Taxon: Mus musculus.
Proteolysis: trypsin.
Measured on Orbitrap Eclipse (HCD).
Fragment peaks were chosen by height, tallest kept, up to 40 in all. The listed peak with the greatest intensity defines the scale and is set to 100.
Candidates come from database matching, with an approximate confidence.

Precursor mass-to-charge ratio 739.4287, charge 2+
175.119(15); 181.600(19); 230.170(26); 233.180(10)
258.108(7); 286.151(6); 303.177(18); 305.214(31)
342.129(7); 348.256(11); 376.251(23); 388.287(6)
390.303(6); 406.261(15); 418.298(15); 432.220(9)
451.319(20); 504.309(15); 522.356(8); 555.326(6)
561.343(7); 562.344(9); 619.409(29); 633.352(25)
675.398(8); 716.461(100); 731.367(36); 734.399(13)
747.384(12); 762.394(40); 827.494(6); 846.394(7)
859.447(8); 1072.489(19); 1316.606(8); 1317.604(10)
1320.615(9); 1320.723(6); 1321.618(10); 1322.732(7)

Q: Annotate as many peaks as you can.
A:
  258.108 int QE
  305.214 intact tag
  348.256 a1+
  376.251 b1+
  451.319 y1+
  504.309 b2+
  522.356 y2+
  619.409 y3+
  633.352 b3+
  716.461 y4+
  734.399 a4+
  762.394 b4+
  827.494 y5-H2O+
  859.447 b5+

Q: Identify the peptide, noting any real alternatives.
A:
* [TMTpro]-AQEEPPAK[TMTpro], probability 99%